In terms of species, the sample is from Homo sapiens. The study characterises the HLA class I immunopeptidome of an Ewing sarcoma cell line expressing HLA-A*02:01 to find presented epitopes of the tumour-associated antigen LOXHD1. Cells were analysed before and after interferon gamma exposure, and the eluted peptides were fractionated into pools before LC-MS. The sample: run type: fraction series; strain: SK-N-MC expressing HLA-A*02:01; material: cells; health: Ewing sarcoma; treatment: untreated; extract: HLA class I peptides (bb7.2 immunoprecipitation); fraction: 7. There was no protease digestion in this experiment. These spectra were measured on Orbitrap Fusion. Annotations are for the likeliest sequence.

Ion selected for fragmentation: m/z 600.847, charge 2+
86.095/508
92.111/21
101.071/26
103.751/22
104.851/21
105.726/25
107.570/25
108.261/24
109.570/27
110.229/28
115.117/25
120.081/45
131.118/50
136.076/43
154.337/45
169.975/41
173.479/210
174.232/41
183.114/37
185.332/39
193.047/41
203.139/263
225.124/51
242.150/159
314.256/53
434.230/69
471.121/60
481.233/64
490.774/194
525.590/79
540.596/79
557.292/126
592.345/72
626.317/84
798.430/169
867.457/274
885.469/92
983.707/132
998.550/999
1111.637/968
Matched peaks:
* 86.095 = imm L/I
* 101.071 = imm Q
* 203.139 = y2+
* 225.124 = b2-NH3+
* 242.150 = b2+
* 557.292 = b5+
* 798.430 = b7+
* 867.457 = b8-H2O+
* 885.469 = b8+
* 998.550 = b9+
* 1111.637 = b10+
Likeliest peptide: IQLSDLQSILA, very strong, 99%
Mods: none
Elemental formula: C53H93N13O18
Monoisotopic mass: 1199.6762 Da
From protein: Proteasomal ubiquitin receptor ADRM1 (ADRM1, Q16186)
Location: 262-272
Protein's organism: Homo sapiens
Order not fixed by the main ion series: I1-Q2, L3-D5, L6-Q7